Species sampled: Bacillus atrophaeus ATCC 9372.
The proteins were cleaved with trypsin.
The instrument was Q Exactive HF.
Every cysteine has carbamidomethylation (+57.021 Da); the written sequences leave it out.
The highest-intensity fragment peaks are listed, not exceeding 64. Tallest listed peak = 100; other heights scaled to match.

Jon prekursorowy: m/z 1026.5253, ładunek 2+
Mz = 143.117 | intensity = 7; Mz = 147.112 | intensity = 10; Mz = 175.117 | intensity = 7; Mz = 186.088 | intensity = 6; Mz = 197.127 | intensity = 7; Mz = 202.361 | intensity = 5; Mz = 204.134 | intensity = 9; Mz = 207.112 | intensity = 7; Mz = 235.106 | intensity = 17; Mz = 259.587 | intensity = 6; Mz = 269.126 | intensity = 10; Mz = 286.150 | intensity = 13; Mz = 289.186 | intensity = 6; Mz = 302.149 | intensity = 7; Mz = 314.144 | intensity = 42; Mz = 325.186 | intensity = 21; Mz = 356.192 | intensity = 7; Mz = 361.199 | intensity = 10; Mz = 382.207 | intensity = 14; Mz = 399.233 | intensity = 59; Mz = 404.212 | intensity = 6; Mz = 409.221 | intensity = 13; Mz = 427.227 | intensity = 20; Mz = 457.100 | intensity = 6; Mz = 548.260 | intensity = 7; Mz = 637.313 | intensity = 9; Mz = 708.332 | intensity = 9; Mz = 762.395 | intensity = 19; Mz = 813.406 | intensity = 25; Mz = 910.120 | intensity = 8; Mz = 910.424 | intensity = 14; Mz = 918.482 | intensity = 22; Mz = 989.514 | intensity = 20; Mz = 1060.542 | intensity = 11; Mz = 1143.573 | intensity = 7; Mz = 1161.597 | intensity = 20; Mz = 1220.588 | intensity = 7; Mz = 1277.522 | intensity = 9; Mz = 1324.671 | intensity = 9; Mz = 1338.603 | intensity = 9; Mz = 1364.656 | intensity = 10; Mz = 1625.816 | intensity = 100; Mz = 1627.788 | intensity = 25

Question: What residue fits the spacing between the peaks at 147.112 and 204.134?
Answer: Spacing 57.022 -> glycine (G), residue mass 57.021.

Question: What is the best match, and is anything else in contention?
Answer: AGGAGIPGFYTAAGVGTTVAEGK
Assignment confidence: very strong

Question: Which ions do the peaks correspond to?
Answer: {"y1": 147.112, "b3": 186.088, "y2": 204.134, "a5": 286.150, "int(PGF)": 302.149, "b5": 314.144, "int(GIPG)": 325.186, "a6": 399.233, "y4": 404.212, "b6-H2O": 409.221, "b6": 427.227, "y8": 762.395, "y17++": 813.406, "y10": 918.482, "y11": 989.514, "y12": 1060.542, "y13-H2O": 1143.573, "y13": 1161.597, "y14": 1324.671, "y17": 1625.816}